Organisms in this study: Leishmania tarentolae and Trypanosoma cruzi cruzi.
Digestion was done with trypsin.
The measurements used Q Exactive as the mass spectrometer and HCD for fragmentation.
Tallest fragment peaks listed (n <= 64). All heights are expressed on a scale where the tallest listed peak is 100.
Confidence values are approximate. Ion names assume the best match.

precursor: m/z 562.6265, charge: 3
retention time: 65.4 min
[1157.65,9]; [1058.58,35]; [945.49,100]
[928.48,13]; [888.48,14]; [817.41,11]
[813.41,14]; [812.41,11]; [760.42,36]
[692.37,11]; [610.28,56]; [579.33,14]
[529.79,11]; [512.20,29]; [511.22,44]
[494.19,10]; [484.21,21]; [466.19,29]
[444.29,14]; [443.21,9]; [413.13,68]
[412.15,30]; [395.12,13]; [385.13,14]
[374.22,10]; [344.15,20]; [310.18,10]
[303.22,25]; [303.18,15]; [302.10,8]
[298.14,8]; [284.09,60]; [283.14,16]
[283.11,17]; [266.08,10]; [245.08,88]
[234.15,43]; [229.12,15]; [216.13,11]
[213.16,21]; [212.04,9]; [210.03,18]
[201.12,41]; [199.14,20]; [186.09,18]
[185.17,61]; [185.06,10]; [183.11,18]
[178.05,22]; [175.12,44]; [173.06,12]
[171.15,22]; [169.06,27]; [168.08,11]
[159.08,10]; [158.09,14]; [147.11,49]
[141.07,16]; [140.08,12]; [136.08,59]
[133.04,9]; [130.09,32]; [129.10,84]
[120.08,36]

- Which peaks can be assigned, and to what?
  y1 +K	147.11
y2 +S	234.15
y4 +PL	444.29
y6 +C(cam)R	760.42
y7 +Q	888.48
y8 +G	945.49
y9 +I	1058.58
y9^2	529.79
y10 +V	1157.65
y10^2	579.33
b2 +QG	186.09
y1-H2O	129.10
y1-NH3	130.09
y2-H2O	216.13
b2-H2O	168.08
b2-NH3	169.06
b3-H2O	283.11
b3-NH3	284.09
b4-H2O	412.15
b4-NH3	413.13
b5-H2O	511.22
b5-NH3	512.20
b6-H2O	610.28
a2	158.09
internal VV-CO	171.15
internal GD	173.06
internal LS-H2O	183.11
internal VI-CO	185.17
internal VV	199.14
internal LS	201.12
internal VI	213.16
internal EV	229.12
internal DE	245.08
internal GDE	302.10
internal DEV	344.15
internal DEVV	443.21
imm C(cam)	133.04

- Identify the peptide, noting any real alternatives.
  * QGDEVVIGQC(cam)RPLSK 99%

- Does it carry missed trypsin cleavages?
  No.